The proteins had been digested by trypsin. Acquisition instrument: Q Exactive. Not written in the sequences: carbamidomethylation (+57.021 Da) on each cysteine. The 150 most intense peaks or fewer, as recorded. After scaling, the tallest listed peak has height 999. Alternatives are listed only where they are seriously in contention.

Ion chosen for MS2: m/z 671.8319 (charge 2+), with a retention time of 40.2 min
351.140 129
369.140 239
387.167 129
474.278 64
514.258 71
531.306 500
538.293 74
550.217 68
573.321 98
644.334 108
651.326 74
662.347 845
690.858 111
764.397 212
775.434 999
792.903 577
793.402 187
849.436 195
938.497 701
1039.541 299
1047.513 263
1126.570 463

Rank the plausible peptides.
ESSTYLMGWLR (confident, 99%)

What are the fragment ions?
y3 = 474.278 | y4 = 531.306 | y5 = 662.347 | y6 = 775.434 | y7 = 938.497 | y8 = 1039.541 | y9 = 1126.570 | b5-H2O = 550.217

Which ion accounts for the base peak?
m/z 775.434: y6, the last 6 residues (LMGWLR), charge 1+.

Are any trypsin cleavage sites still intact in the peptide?
No missed sites.